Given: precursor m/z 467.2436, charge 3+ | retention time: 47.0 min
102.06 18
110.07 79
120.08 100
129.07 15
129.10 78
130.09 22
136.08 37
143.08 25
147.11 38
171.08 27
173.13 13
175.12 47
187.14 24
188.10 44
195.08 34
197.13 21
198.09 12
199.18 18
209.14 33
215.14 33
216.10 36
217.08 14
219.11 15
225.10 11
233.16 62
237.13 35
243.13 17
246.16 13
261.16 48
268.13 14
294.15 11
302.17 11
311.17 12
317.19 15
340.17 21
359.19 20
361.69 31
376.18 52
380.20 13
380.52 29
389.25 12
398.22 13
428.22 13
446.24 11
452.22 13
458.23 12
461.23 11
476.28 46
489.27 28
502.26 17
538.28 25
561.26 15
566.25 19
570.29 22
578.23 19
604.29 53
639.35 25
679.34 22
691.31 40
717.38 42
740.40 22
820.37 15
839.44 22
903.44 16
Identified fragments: 147.11 is y1; 294.15 is y2; 452.22 is y4; 566.25 is y5; 679.34 is y6; 340.17 is y6++; 903.44 is y8; 570.29 is y10++; 380.52 is y10+++; 261.16 is b2; 398.22 is b3; 129.10 is y1-H2O; 130.09 is y1-NH3; 502.26 is y5-CH4SO; 839.44 is y8-CH4SO; 538.28 is y10-CH4SO++; 380.20 is b3-H2O; 233.16 is a2; 110.07 is immonium H; 120.08 is immonium F
Proposed peptide: FIHVSHLNASM(ox)K (very strong, 99%)
Modified residues: oxidation on M11
Chemical formula: C62H98N18O17S
Error: +0.8 ppm
Explained intensity: 39%
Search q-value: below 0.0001
Protein match: NADH dehydrogenase [ubiquinone] 1 alpha subcomplex subunit 9, mitochondrial (Ndufa9, Q9DC69)
Location: 164-175
Taxon: Mus musculus
Order not fixed by the main ion series: F1-I2, S5-H6, A9-S10

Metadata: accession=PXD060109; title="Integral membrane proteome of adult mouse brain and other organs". Sample organism: Mus musculus. Conditions of this sample: genotype: wild type; material: lung; extract: integral membrane fraction (carbonate-extracted); time: adult. Protein digestion was performed with trypsin.